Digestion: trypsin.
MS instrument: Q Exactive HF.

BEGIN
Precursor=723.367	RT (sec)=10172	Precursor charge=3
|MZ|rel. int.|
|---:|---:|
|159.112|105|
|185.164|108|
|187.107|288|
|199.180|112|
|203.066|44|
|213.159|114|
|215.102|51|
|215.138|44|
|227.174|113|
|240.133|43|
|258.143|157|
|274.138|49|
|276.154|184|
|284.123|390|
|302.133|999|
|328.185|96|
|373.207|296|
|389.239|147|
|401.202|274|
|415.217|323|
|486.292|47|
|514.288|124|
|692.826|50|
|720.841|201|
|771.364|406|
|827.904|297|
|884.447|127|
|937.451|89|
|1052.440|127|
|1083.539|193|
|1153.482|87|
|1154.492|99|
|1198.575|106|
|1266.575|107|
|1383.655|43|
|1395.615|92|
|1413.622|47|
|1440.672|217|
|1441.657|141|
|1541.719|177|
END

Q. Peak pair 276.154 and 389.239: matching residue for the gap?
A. The gap comes to 113.085. The residue that fits is leucine or isoleucine (L/I), residue mass 113.084.

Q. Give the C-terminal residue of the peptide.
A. Lysine (K).

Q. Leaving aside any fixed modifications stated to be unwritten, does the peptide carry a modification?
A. No.

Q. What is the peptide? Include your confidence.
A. VSDVILTGGGADFFREDLEK (prob. 99%)

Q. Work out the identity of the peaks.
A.
159.112  a(2)
185.164  int(VI-CO)
187.107  b(2)
199.180  int(IL-CO)
203.066  int(SD)
213.159  int(VI)
215.102  int(DV)
215.138  int(LT)
227.174  int(IL)
258.143  y(2)-H2O
274.138  a(3)
276.154  y(2)
284.123  b(3)-H2O
302.133  b(3)
328.185  int(DVI)
373.207  a(4)
389.239  y(3)
401.202  b(4)
415.217  int(SDVI)
486.292  a(5)
514.288  b(5)
720.841  y(13) 2+
771.364  y(14) 2+
827.904  y(15) 2+
884.447  y(16) 2+
1083.539  y(8)
1198.575  y(9)
1383.655  y(12)
1440.672  y(13)
1541.719  y(14)

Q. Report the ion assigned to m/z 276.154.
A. The signal at m/z 276.154 corresponds to y(2), namely the last 2 residues (EK), charge 1+.

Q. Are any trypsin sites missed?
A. Number missed: 1, directly after R15.

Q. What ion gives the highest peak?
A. The peak at m/z 302.133 belongs to b(3), i.e. the first 3 residues (VSD), charge 1+.